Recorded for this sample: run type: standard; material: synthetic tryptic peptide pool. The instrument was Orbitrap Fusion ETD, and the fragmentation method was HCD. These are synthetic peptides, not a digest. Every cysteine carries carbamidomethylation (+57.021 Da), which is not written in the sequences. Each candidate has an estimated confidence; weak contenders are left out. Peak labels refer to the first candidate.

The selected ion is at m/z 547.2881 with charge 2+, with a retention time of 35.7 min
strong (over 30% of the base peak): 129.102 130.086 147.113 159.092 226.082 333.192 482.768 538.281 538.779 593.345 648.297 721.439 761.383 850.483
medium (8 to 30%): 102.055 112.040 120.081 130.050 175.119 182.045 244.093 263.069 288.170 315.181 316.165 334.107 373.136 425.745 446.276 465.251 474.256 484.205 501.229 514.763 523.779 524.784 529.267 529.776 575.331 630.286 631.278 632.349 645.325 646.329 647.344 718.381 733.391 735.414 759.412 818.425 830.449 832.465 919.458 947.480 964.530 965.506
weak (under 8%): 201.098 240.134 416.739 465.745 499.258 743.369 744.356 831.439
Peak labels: 147.11 y1; 333.19 y2; 446.28 y3; 593.35 y4; 721.44 y5; 850.48 y6; 425.75 y6^2+; 964.53 y7; 482.77 y7^2+; 130.05 b1; 244.09 b2; 373.14 b3; 501.23 b4; 648.30 b5; 761.38 b6; 129.10 y1-H2O; 130.09 y1-NH3; 315.18 y2-H2O; 316.17 y2-NH3; 575.33 y4-H2O; 832.47 y6-H2O; 416.74 y6-H2O^2+; 474.26 y7-NH3^2+; 226.08 b2-H2O; 484.21 b4-NH3; 630.29 b5-H2O; 631.28 b5-NH3; 743.37 b6-H2O; 744.36 b6-NH3; 102.06 a1; 733.39 a6; 538.28 p-H2O^2+; 538.78 p-NH3^2+; 120.08 immonium F; 159.09 immonium W
Interpretation: [+42.0106]-SNEKFLWK
Confidence: 90%
Molecular formula: C52H76N12O14
Calculated mass: 1092.5604 Da
Error: +1.1 ppm
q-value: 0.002